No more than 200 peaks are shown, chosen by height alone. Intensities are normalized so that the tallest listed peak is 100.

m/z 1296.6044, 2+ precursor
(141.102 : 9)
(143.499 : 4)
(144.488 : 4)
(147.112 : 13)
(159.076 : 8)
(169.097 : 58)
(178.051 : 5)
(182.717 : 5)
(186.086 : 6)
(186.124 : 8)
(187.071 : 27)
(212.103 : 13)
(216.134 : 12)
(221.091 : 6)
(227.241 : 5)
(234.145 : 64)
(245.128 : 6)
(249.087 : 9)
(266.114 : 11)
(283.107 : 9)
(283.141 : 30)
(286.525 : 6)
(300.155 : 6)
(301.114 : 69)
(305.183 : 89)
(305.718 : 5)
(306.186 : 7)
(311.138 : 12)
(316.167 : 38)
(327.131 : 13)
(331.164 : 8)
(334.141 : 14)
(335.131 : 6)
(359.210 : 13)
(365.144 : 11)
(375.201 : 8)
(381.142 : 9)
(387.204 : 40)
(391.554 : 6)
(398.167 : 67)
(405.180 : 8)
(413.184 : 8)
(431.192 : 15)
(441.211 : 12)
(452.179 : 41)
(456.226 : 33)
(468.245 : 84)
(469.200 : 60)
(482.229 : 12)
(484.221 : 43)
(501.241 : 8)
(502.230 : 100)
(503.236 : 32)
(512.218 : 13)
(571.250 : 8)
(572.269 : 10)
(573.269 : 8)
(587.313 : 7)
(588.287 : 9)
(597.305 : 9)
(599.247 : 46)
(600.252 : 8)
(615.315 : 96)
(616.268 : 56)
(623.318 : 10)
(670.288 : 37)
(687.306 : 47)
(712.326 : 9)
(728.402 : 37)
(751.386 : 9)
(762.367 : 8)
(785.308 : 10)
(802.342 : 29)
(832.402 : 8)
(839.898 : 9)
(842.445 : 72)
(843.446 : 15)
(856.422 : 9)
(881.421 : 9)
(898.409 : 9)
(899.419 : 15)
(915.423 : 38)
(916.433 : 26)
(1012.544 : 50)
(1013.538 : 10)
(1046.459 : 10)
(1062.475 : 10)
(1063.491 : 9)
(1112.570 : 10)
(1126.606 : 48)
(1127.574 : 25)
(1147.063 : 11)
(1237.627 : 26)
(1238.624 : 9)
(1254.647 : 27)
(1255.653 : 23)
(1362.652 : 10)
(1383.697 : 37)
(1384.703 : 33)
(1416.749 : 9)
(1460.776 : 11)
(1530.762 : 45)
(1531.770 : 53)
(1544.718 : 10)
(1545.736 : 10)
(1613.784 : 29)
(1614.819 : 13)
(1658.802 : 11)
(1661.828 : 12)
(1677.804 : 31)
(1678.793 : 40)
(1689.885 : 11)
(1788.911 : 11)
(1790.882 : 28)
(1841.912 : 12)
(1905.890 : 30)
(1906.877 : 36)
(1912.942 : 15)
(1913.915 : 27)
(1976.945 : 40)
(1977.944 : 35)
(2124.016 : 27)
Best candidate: DANPAFADLM(+15.99)FEQNGLNLFYASK
Probability: 99%
Mods: oxidation on M10; Molecular formula: C117H170N28O37S; Calculated monoisotopic mass: 2591.2002 Da; Precursor error: -2.3 ppm; Matched intensity: 77%; Backbone bonds with an ion: 20 of 22; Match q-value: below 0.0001; Protein's organism: Bdellovibrio bacteriovorus; Precursor neutral mass: 2591.194 Da; Order not shown by the fragments: D1-A2, G15-L16
Fragment ions:
internal-PAFAD	502.230
y5+	615.315
y3+	305.183
y4+	468.245
y7+	842.445
b3+	301.114
b4+	398.167
y2+	234.145
b5+	469.200
internal-PA	169.097
b6+	616.268
y13+ isotope	1531.770
y9+	1012.544
y10+	1126.606
b7+	687.306
b6-NH3+	599.247
y13+	1530.762
b5-NH3+	452.179
internal-PAFA	387.204
y17+	1976.945
y14+ isotope	1678.793
b9+	915.423
internal-PAF	316.167
b7-NH3+	670.288
y12+	1383.697
y6+	728.402
y17+ isotope	1977.944
y12+ isotope	1384.703
internal-PAFAD isotope	503.236
y14+	1677.804
internal-ANP	283.141
y16+	1905.890
b8+	802.342
y15+	1790.882
y11+	1254.647
b18-CH4SO+	1913.915
y18+	2124.016
b2+	187.071
y11-NH3+	1237.627
b9+ isotope	916.433
y11+ isotope	1255.653
y7+ isotope	843.446
y17-CH4SO+	1912.942
internal-FAD	334.141
internal-NP	212.103
y1+	147.112
internal-FY	311.138
y2-H2O+	216.134
y16-CH4SO+	1841.912
a5+	441.211
b10+	1062.475
b8-NH3+	785.308
y5-H2O+	597.305
y11-NH3+ isotope	1238.624
b9-NH3+	898.409
b3-H2O+	283.107
internal-PA-CO	141.102
b4-NH3+	381.142
b6-NH3+ isotope	600.252
a2+	159.076
internal-NLF	375.201
internal-FEQ	405.180
y3+ isotope	306.186
internal-ADL	300.155
internal-AN	186.086

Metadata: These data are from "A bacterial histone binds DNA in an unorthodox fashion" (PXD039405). The sample: organism: Bdellovibrio bacteriovorus; material: cells; extract: whole cell extract; method: Q Exactive, HCD, 120 min gradient. Proteolysis: trypsin. Spectra were acquired by HCD fragmentation.